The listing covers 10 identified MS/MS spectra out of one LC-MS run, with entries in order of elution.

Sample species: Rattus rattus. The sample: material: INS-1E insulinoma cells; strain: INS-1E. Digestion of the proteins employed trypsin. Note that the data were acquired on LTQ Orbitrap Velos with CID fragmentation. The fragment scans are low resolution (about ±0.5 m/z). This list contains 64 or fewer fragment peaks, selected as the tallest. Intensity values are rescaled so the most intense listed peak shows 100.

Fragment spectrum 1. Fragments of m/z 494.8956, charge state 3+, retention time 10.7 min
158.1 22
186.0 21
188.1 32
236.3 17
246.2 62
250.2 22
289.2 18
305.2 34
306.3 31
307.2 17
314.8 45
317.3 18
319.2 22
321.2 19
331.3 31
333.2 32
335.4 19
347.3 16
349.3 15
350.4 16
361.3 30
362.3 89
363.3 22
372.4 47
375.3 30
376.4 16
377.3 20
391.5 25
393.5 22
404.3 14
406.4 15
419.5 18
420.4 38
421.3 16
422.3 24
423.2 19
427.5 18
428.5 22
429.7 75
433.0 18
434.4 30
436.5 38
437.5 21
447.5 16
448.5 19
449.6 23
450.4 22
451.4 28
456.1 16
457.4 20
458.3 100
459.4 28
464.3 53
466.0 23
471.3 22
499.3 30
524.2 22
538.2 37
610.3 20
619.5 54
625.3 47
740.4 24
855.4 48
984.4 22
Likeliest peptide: (itraq8)-GHEDDSYEAR - high
Formula: C54[13C]7H91N18[15N]O24 | Error: -2.7 ppm | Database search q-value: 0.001 | Measured neutral mass: 1481.665 Da
Marked peaks:
y1-NH3	158.1
y3 2+	188.1
y2	246.2
b2 2+	250.2
b3 2+	314.8
b1	362.3
b1 13C	363.3
b4 2+	372.4
y3	375.3
y7 2+	428.5
b5 2+	429.7
b6-H2O 2+	464.3
a2	471.3
b2	499.3
y4	538.2
b3-H2O or b8-H2O 2+	610.3
b8 2+	619.5
y5	625.3
y6	740.4
y7	855.4
y8	984.4

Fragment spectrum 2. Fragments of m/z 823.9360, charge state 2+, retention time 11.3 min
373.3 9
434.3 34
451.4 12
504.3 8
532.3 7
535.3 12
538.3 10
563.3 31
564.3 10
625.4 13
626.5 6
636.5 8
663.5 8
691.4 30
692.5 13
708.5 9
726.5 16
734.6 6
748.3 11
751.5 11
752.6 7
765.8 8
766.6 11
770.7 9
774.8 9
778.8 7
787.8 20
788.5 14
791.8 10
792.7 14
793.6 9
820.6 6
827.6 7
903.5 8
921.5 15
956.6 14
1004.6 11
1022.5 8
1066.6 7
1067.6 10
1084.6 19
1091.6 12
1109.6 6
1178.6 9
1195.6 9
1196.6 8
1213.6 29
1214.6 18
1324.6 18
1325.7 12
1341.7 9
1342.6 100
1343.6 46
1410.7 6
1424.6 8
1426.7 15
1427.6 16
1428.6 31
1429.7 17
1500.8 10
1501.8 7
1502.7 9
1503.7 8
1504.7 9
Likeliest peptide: (itraq8)-EEQETTSSK(itraq8) - high
Formula: C54[13C]14H115N17[15N]2O27 | Error: -2.8 ppm | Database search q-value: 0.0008 | Measured neutral mass: 1645.857 Da
Marked peaks:
b1	434.3
y1	451.4
a2	535.3
y2	538.3
b2	563.3
b2 13C	564.3
y3	625.4
y3 13C	626.5
a3	663.5
b3	691.4
b3 13C	692.5
y4-H2O	708.5
y4	726.5
b4	820.6
y5	827.6
b5-H2O	903.5
b5	921.5
y6	956.6
b6-H2O	1004.6
b6	1022.5
y7-H2O	1066.6
y7-NH3	1067.6
y7	1084.6
b7-H2O	1091.6
b7	1109.6
b8-H2O	1178.6
y8	1213.6
y8 13C	1214.6

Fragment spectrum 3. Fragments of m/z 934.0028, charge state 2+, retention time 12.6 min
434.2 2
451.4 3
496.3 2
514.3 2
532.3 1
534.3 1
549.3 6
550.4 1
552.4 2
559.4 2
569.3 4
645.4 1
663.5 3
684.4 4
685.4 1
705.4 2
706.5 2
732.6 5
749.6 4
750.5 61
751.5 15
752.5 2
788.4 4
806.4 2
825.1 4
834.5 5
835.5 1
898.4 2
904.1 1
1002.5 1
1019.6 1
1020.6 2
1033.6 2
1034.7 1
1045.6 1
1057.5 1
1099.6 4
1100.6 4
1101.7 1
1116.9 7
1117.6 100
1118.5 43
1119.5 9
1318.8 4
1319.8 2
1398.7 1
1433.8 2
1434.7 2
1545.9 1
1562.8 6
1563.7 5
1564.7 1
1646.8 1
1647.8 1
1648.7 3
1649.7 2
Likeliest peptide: (itraq8)-EDREPADPTTK(itraq8) - high
Formula: C65[13C]14H131N21[15N]2O28 | Error: -1.8 ppm | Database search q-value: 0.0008 | Measured neutral mass: 1865.991 Da
Marked peaks:
y1	451.4
b2	549.3
b2 13C	550.4
y2	552.4
b7 2+	559.4
b3	705.4
y4-H2O	732.6
y4	750.5
y4 13C	751.5
b4	834.5
b4 13C	835.5
b6	1002.5
y7	1033.6
y7 13C	1034.7
b7-H2O	1099.6
b7	1117.6
b7 13C	1118.5
y9	1318.8
y9 13C	1319.8
b10-H2O	1398.7

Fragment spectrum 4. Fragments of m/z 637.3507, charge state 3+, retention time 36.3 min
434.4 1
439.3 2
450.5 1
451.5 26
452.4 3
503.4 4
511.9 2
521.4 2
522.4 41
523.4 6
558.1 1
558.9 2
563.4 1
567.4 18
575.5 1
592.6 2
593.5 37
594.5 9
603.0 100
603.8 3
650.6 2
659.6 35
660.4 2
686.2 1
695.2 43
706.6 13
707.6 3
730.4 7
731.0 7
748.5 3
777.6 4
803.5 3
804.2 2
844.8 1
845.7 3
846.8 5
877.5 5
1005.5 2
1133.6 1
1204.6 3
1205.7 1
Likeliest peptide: (itraq8)-EENAEQQALAAK(itraq8) - high
Formula: C67[13C]14H136N22[15N]2O28 | Error: -3.3 ppm | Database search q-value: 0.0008 | Measured neutral mass: 1909.030 Da
Marked peaks:
y1	451.5
y1 13C	452.4
b6 2+	503.4
y2	522.4
y2 13C	523.4
b2	563.4
b7 2+	567.4
y3	593.5
y3 13C	594.5
b8 2+	603.0
b9-H2O 2+	650.6
b9 2+	659.6
b10 2+	695.2
y4	706.6
y4 13C	707.6
b4	748.5
y5	777.6
b5	877.5
b6	1005.5
b8	1204.6
b8 13C	1205.7

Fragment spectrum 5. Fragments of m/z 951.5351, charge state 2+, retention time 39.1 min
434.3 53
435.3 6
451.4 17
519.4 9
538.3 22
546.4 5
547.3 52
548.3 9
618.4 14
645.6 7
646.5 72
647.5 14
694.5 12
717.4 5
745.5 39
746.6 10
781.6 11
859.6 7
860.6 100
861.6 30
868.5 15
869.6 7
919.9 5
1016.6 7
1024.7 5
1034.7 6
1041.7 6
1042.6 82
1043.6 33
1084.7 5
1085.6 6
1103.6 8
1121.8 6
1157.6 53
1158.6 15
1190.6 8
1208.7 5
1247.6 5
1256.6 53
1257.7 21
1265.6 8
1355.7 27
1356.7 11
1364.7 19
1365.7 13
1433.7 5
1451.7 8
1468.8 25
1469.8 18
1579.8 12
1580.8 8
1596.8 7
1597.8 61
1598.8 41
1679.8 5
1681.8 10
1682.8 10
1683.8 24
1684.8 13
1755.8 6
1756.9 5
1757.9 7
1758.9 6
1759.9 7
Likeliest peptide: (itraq8)-ELVVDSSSSGVSK(itraq8) - high
Formula: C67[13C]14H140N20[15N]2O29 | Error: -0.6 ppm | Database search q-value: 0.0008 | Measured neutral mass: 1901.056 Da
Marked peaks:
b1	434.3
b1 13C	435.3
y1	451.4
a2	519.4
y2	538.3
b2	547.3
b2 13C	548.3
a3	618.4
b3	646.5
b3 13C	647.5
y4	694.5
b4	745.5
b4 13C	746.6
y5	781.6
b5	860.6
b5 13C	861.6
y6	868.5
y6 13C	869.6
b7-H2O	1016.6
y8-H2O	1024.7
b7	1034.7
y8	1042.6
y8 13C	1043.6
b8-H2O	1103.6
b8	1121.8
y9	1157.6
y9 13C	1158.6
b9-H2O	1190.6
b9	1208.7
b10-H2O	1247.6
y10	1256.6
y10 13C	1257.7
b10	1265.6
y11	1355.7
y11 13C	1356.7
b11	1364.7
b11 13C	1365.7
b12-H2O	1433.7
b12	1451.7
y12	1468.8
y12 13C	1469.8

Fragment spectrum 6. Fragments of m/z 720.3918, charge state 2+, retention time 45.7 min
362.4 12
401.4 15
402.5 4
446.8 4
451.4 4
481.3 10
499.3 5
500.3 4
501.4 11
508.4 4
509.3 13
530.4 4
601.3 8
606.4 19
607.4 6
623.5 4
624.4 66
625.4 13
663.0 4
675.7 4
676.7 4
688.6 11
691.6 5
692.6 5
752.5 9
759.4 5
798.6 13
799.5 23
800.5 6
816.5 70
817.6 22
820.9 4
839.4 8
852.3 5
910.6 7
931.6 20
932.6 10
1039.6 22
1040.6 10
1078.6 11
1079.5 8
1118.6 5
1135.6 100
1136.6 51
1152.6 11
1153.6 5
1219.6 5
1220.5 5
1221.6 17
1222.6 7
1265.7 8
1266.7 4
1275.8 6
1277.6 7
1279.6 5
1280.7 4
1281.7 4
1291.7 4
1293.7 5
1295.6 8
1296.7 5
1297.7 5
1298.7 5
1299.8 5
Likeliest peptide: (itraq8)-GFDQSAELLR - high
Formula: C56[13C]7H102N17[15N]O20 | Error: -2.3 ppm | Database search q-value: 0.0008 | Measured neutral mass: 1438.769 Da
Marked peaks:
b1	362.4
y3	401.4
y3 13C	402.5
a2	481.3
b2	509.3
y4	530.4
b3-H2O	606.4
b3	624.4
b3 13C	625.4
y6	688.6
b4	752.5
y7-H2O	798.6
y7-NH3	799.5
y7-NH3 13C	800.5
y7	816.5
y7 13C	817.6
b5	839.4
b6	910.6
y8	931.6
y8 13C	932.6
b7	1039.6
b7 13C	1040.6
y9	1078.6
y9 13C	1079.5
b8-NH3	1135.6
b8-NH3 13C	1136.6
b8	1152.6
b8 13C	1153.6
b9	1265.7
b9 13C	1266.7

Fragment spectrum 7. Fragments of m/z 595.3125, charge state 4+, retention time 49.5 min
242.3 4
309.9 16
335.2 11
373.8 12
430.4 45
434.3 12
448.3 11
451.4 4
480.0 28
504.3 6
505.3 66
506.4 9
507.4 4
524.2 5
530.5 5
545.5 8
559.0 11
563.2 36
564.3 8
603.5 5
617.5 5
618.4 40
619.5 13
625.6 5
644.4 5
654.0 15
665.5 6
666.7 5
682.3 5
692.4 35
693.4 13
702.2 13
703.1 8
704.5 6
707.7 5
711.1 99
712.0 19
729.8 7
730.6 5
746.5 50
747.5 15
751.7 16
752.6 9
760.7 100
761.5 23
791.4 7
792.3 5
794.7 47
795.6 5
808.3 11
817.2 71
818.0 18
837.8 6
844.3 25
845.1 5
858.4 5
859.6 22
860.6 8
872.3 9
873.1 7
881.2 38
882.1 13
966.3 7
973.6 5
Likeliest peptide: (itraq8)-EAIQLVNTREEVEDLC(cam)R - high
Formula: C92[13C]7H168N29[15N]O35S | Error: -0.2 ppm | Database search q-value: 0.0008 | Measured neutral mass: 2377.221 Da
Marked peaks:
b3 2+	309.9
y2	335.2
b4 2+	373.8
b1	434.3
y3	448.3
b6 2+	480.0
b2	505.3
b2 13C	506.4
y4	563.2
y4 13C	564.3
y9 2+	603.5
b3	618.4
b3 13C	619.5
y10 2+	654.0
b9 2+	665.5
y5	692.4
y5 13C	693.4
y11 2+	711.1
b4	746.5
b4 13C	747.5
y12 2+	760.7
y6	791.4
y6 13C	792.3
b11 2+	794.7
y13 2+	817.2
b12 2+	844.3
b5	859.6
b5 13C	860.6
y14 2+	881.2
b14 2+	966.3

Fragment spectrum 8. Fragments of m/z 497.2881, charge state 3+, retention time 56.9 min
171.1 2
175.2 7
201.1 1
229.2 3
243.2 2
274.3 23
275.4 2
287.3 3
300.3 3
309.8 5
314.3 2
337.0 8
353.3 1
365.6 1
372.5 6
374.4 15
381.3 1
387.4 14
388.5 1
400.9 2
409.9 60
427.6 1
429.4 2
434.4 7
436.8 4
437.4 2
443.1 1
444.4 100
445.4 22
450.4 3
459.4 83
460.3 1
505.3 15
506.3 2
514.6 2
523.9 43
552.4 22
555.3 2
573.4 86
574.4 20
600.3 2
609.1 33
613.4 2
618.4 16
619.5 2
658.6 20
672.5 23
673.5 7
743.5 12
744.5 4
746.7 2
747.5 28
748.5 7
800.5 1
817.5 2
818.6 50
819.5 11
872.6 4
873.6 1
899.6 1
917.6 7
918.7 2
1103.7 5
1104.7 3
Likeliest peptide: (itraq8)-EALEAVEGLVR - high
Formula: C58[13C]7H112N17[15N]O21 | Error: -2.0 ppm | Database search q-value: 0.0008 | Measured neutral mass: 1488.842 Da
Marked peaks:
y1	175.2
y2	274.3
y5 2+	287.3
y6 2+	337.0
y7 2+	372.5
b4 2+	374.4
y3	387.4
y3 13C	388.5
b5 2+	409.9
b1	434.4
y8 2+	436.8
y4	444.4
y4 13C	445.4
b6-H2O 2+	450.4
b6 2+	459.4
b2	505.3
b2 13C	506.3
b7 2+	523.9
b8 2+	552.4
y5	573.4
y5 13C	574.4
b9 2+	609.1
b3	618.4
b3 13C	619.5
b10 2+	658.6
y6	672.5
y6 13C	673.5
y7	743.5
y7 13C	744.5
b4	747.5
b4 13C	748.5
b5	818.6
b5 13C	819.5
y8	872.6
y8 13C	873.6
b6	917.6
b6 13C	918.7
b8	1103.7
b8 13C	1104.7

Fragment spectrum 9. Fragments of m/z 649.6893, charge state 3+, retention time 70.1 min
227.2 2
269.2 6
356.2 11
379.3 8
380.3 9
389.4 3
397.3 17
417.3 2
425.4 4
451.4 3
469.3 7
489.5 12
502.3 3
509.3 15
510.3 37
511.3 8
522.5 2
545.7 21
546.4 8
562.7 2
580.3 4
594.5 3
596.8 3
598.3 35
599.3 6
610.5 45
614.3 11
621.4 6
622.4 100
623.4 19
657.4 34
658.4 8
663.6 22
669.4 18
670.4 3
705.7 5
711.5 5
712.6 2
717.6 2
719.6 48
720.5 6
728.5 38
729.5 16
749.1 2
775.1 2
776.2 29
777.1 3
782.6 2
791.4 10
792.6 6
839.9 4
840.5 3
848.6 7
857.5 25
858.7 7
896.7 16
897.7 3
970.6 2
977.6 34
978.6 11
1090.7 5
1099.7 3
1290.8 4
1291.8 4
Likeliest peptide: (itraq8)-GFIPEELEAFIQLH - high
Formula: C85[13C]7H139N20[15N]O25 | Error: +0.2 ppm | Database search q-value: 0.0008 | Measured neutral mass: 1946.046 Da
Marked peaks:
y2	269.2
y3-H2O	379.3
y3-NH3	380.3
y3	397.3
b6 2+	489.5
b2	509.3
y4	510.3
y4 13C	511.3
b7 2+	545.7
a3	594.5
b8 2+	610.5
b3	622.4
b3 13C	623.4
y5	657.4
y5 13C	658.4
y11 2+	663.6
b10 2+	719.6
y6	728.5
y6 13C	729.5
b11 2+	776.2
b5	848.6
y7	857.5
y7 13C	858.7
b13 2+	896.7
y8	970.6
b6	977.6
b6 13C	978.6
b7	1090.7
y9	1099.7
b9	1290.8
b9 13C	1291.8

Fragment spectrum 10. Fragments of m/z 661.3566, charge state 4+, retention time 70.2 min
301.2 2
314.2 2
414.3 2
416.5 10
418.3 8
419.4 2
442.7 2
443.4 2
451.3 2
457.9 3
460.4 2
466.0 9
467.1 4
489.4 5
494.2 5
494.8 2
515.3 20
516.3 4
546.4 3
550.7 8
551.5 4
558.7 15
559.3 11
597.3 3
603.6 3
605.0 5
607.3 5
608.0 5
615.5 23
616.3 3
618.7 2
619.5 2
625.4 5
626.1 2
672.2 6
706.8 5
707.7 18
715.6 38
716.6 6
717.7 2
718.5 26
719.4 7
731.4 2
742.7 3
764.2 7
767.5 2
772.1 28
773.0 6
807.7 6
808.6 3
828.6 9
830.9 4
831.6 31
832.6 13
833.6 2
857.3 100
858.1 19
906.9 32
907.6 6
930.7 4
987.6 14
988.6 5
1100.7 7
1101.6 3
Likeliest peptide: (itraq8)-LAGGDLVGLLEALSDM(ox)GLHEGVR - high
Formula: C107[13C]7H192N31[15N]O37S | Error: -3.0 ppm | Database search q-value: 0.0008 | Measured neutral mass: 2641.397 Da
Marked peaks:
b6 2+	416.5
b1	418.3
b1 13C	419.4
y4	460.4
b7 2+	466.0
b2	489.4
y9 2+ or y14 3+	515.3
b3	546.4
y10 2+	558.7
y5	597.3
y11 2+	615.5
b12 2+	707.7
y13 2+	715.6
b5	718.5
b5 13C	719.4
y7	767.5
y14 2+	772.1
b14 2+	807.7
y15 2+	828.6
b6	831.6
b6 13C	832.6
y16 2+	857.3
y17 2+	906.9
b7	930.7
b8	987.6
b8 13C	988.6
b9	1100.7
b9 13C	1101.6